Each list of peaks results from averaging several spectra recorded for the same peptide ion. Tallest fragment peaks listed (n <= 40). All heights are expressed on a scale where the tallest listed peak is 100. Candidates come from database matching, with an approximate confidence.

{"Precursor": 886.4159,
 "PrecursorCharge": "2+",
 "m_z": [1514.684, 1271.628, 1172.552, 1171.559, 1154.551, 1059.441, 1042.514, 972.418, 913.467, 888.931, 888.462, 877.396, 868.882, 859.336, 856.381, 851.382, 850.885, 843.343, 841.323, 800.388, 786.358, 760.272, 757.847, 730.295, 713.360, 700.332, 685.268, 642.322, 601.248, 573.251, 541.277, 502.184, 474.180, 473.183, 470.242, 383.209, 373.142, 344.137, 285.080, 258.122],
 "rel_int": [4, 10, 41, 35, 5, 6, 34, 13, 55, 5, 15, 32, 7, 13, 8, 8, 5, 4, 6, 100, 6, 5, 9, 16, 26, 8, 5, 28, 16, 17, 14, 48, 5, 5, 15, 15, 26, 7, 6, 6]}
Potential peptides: {"AWDEVEELSATASHAR": "99%"}
Mods: none
Formula: C75H114N22O28
Calculated monoisotopic mass: 1770.8173 Da
Intensity explained: 88%
Backbone bonds with an ion: 13 of 15
Order taken from the database: H14-R16
Peaks accounted for:
y3 +HAR 383.209
y4 +S 470.242
y5 +A 541.277
y6 +T 642.322
y7 +A 713.360
y8 +S 800.388
y9 +L 913.467
y10 +E 1042.514
y11 +E 1171.559
y13^2+ +EV 700.332
y14 +D 1514.684
y14^2+ 757.847
y15^2+ +W 850.885
b2 +AW 258.122
b3 +D 373.142
b4 +E 502.184
b5 +V 601.248
b6 +E 730.295
b7 +E 859.336
b8 +L 972.418
b9 +S 1059.441
b7-H2O 841.323
a5 573.251
parent-H2O^2+ 877.396
int DEV 344.137
int DEVE 473.183
y15^2+ 13C 851.382
y11 13C 1172.552

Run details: Sample source (organism): Zea mays. How were the ions fragmented? By CID.